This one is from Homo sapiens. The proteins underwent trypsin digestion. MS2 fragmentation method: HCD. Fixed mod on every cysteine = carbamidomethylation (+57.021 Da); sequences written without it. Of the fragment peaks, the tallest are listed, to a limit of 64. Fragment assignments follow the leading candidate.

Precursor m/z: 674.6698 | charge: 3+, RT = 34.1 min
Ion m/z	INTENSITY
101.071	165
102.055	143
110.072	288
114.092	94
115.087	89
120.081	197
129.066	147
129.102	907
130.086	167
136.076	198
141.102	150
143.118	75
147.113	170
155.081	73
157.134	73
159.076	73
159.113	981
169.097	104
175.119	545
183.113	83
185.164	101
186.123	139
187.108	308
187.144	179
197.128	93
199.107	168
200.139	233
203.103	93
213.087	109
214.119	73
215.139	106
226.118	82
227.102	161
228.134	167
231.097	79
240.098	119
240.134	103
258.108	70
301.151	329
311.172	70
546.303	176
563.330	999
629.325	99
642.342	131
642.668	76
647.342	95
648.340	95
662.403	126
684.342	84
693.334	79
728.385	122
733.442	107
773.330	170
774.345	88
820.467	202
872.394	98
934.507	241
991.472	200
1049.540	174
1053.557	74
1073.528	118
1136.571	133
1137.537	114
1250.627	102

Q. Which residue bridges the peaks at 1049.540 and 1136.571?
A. The observed gap, 87.031, agrees with the residue mass of serine (S), 87.032.

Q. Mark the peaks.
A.
175.119 y1 +R
563.330 y4 +PYK
662.403 y5 +V
733.442 y6 +A
820.467 y7 +S
934.507 y8 +N
1049.540 y9 +N(deam)
1136.571 y10 +S
187.108 b2 +SV
301.151 b3 +N
546.303 y4-NH3
169.097 b2-H2O
159.113 a2
159.076 internal SA
186.123 internal VN-CO
187.144 internal LT-CO
197.128 internal VP
200.139 internal NL-CO
203.103 internal TE-CO
213.087 internal TE-H2O
214.119 internal VN
215.139 internal LT
228.134 internal NL
231.097 internal TE
240.098 internal EQ-H2O
258.108 internal EQ
101.071 Imm-Q
102.055 Imm-E
136.076 Imm-Y

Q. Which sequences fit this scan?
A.
1) SVNLTEQNSN(deam)NSAVPYKR (0.90)
2) SVNLTEQNSNN(deam)SAVPYKR (0.05)
The site of the modification is ambiguous.

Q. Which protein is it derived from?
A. Supervillin (SVIL, O95425), residues 1425 to 1442.

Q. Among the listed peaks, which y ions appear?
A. y1, y4, y5, y6, y7, y8, y9 and y10.

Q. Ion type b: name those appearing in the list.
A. b2 and b3.

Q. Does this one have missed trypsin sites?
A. 1, C-terminal to K17.